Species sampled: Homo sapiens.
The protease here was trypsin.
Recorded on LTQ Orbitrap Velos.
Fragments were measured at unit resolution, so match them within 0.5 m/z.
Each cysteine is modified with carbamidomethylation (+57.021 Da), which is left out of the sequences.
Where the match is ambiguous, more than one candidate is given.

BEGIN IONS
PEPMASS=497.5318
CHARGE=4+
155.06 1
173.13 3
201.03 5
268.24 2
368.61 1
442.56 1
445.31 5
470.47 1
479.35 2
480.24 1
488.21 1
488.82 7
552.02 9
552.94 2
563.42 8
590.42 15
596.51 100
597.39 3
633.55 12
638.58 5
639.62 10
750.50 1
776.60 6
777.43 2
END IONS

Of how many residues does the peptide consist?
It has 17 residues.

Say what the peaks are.
y2 268.24
y7 2+ 445.31
y9 2+ 552.02
y11 2+ 638.58
y13 2+ 776.60
y14 3+ 563.42
y15 3+ 596.51
y16 3+ 639.62
b2 201.03
y16-H2O 3+ 633.55
a2 173.13
b11-H2O 2+ or y15-H2O 3+ 590.42

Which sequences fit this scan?
AEVK(+8.01)FEGDTLVNR(+10.01)IELK(+8.01) 99%

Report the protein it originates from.
Green fluorescent protein (GFP, P42212, Aequorea victoria), residues 110 to 126.

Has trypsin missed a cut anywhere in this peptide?
Missed cleavages: none.